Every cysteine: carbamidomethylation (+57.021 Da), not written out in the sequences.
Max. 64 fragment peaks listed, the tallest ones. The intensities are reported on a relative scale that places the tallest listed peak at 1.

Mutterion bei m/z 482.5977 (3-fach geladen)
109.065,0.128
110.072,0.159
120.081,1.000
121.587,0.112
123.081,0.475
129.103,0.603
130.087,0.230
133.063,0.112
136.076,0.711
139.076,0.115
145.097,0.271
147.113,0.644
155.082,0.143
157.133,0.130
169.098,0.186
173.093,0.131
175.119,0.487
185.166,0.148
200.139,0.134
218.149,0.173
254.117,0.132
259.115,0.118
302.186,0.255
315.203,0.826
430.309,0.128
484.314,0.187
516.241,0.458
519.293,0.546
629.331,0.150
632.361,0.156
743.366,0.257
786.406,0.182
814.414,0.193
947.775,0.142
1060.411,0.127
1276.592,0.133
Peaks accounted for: y1 147.11 | y2 218.15 | y3 315.20 | y5 519.29 | b4 516.24 | b5 629.33 | b6 743.37 | b7 814.41 | y1-H2O 129.10 | y1-NH3 130.09 | y2-H2O 200.14 | a7 786.41 | internal PA 169.10 | Imm-F 120.08
Best hit: TREELNALGFPAK
Estimated confidence: 0.99
Modifications: none; Molecular formula: C64H104N18O20; Matched intensity: 55%; Cleavages seen: 8 of 12; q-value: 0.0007; Order taken from the database: T1-E4, G9-F10

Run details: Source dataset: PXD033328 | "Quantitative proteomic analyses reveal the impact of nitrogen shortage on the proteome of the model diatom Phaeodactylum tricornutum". This one is from Phaeodactylum tricornutum. The sample: strain: Pt1 CCMP2561; material: cells; time: 7 days. The protein sample was treated with trypsin for digestion. Acquisition: HCD on Q Exactive HF.